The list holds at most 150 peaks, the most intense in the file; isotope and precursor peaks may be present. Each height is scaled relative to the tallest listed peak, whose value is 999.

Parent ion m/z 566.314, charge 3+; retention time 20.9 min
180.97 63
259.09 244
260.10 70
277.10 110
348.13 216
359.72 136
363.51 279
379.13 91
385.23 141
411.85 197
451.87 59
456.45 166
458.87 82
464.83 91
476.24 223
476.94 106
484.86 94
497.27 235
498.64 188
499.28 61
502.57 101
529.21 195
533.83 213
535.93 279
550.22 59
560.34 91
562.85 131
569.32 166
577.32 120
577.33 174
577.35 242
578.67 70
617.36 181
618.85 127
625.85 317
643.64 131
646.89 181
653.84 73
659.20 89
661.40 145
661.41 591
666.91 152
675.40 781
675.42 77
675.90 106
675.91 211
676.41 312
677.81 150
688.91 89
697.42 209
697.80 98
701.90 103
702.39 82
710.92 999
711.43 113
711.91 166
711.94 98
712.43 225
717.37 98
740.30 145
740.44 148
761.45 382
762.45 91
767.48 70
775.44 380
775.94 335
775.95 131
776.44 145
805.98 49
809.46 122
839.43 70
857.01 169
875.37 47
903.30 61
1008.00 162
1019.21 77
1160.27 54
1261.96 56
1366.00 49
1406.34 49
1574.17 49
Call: KLQELQGRLSPVAEE 99%
Modified residues: none
Molecular formula: C73H125N21O25
Theoretical neutral mass: 1695.9155 Da
Intensity explained: 38%
Cleavages seen: 8 of 14
Protein's organism: Mus musculus
Identified fragments: 259.09 is y2-18, 277.10 is y2, 348.13 is y3, 499.28 is b4, 533.83 is b9(2+), 577.33 is b10(2+), 617.36 is b11-17(2+), 625.85 is b11(2+), 675.40 is b12(2+), 675.90 is b12(2+) 13C, 675.91 is b12(2+) 13C, 676.41 is b12(2+) 13C2, 701.90 is b13-18(2+), 710.92 is b13(2+), 711.43 is b13(2+) 13C, 740.44 is b6, 775.44 is b14(2+), 775.94 is b14(2+) 13C, 776.44 is b14(2+) 13C2

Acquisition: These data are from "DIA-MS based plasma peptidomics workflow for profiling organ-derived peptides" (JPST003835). The biological material was derived from Mus musculus. Sample details: material: plasma; extract: endogenous peptide extract. These peptides were analyzed without prior protease digestion. Analysis was carried out on timsTOF HT.